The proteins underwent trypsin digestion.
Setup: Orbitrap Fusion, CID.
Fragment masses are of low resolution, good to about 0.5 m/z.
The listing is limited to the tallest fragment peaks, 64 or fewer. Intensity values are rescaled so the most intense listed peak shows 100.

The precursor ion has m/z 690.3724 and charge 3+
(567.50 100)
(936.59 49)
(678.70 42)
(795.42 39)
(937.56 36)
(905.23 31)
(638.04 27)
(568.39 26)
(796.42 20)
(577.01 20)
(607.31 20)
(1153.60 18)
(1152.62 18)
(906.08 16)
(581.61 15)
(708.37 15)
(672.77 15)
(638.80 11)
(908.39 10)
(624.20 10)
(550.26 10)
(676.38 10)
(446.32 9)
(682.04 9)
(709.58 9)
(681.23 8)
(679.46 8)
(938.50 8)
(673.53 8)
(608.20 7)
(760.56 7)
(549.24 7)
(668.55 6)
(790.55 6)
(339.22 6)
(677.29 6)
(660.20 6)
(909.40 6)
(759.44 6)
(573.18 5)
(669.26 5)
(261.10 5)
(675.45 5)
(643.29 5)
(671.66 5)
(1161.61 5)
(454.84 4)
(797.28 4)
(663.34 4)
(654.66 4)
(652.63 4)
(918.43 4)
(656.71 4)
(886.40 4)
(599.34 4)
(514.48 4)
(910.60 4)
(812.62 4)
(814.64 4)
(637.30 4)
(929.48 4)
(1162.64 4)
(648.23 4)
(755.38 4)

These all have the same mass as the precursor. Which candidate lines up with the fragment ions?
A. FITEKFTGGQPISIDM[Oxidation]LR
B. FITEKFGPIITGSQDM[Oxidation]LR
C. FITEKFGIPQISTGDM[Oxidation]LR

Which one? C, FITEKFGIPQISTGDM[Oxidation]LR. The b and y ions that match come to 8 for A, 8 for B and 17 for C.

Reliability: very high
Peak annotations: {"550.26": "y4", "607.31": "y5", "708.37": "y6", "795.42": "y7", "908.39": "y8", "454.84": "y8++", "567.50": "y10++", "624.20": "y11++", "905.23": "y16++", "261.10": "b2", "936.59": "b8", "1161.61": "b10", "581.61": "b10++", "638.04": "b11++", "681.23": "b12++", "760.56": "b14++", "608.20": "y5 isotope", "796.42": "y7 isotope", "909.40": "y8 isotope", "937.56": "b8 isotope", "1162.64": "b10 isotope"}